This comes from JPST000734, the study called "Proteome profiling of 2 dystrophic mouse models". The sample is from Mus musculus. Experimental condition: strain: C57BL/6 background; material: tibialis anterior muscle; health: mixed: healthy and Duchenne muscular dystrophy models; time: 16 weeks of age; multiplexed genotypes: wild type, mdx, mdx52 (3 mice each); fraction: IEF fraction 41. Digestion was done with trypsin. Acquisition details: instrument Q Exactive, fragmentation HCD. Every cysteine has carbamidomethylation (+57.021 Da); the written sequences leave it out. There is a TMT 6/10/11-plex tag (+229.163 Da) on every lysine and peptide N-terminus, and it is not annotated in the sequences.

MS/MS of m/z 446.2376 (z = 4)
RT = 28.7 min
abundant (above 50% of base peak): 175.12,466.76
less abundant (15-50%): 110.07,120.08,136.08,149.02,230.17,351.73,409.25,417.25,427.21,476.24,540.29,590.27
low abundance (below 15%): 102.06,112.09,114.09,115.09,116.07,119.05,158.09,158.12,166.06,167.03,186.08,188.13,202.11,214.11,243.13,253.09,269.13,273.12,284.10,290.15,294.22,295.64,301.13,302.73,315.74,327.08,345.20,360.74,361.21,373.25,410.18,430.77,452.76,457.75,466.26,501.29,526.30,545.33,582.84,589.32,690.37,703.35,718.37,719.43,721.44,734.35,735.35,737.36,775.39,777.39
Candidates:
#1 KDN(deam)DFIYHDR: 99%
Modified residues: deamidation on N3
Error: +3.5 ppm
Bond coverage: 9 of 9
Observed mass: 1780.921 Da
Ions assigned: 110.07 [immonium H], 112.09 [immonium R-NH3], 120.08 [immonium F], 136.08 [immonium Y], 158.09 [y1-NH3], 175.12 [y1], 214.11 [y3²⁺], 230.17 [cleaved tag], 253.09 [int. HD], 273.12 [y2-NH3], 290.15 [y2], 294.22 [b1²⁺], 295.64 [y4²⁺], 301.13 [int. YH], 351.73 [b2²⁺], 409.25 [b3²⁺], 410.18 [y3-NH3], 427.21 [y3], 457.75 [b4-H2O²⁺], 466.76 [b4²⁺], 540.29 [b5²⁺], 590.27 [y4], 703.35 [y5]